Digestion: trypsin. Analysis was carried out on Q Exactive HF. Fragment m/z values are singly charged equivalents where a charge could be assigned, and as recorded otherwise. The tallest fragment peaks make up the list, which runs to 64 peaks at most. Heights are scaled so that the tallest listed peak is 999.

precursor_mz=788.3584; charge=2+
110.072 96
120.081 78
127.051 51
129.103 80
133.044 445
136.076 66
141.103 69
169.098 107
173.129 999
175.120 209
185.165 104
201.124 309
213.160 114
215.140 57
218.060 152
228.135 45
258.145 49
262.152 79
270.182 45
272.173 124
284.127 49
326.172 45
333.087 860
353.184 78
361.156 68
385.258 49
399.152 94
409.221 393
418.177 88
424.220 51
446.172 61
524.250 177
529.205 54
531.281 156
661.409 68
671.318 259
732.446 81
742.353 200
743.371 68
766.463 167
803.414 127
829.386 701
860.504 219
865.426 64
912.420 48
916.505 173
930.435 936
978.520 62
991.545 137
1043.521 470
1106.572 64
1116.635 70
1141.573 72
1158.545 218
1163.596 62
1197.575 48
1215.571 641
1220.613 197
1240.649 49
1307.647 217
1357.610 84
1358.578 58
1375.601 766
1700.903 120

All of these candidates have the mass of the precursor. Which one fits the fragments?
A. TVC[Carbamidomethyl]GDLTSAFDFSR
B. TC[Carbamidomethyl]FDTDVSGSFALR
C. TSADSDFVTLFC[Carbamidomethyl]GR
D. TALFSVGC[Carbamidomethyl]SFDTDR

A. Match counts for b and y ions: 15 for A, 1 for B, 1 for C and 1 for D.

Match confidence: 99%
Explained peaks: 175.120 = y1 | 262.152 = y2 | 409.221 = y3 | 524.250 = y4 | 671.318 = y5 | 742.353 = y6 | 829.386 = y7 | 930.435 = y8 | 1043.521 = y9 | 1158.545 = y10 | 1215.571 = y11 | 1375.601 = y12 | 201.124 = b2 | 361.156 = b3 | 418.177 = b4 | 912.420 = y8-H2O | 1358.578 = y12-NH3 | 173.129 = a2 | 215.140 = int(LT) | 218.060 = int(C[Carbamidomethyl]G) | 333.087 = int(C[Carbamidomethyl]GD) | 446.172 = int(C[Carbamidomethyl]GDL) | 120.081 = immonium F | 133.044 = immonium C(cam)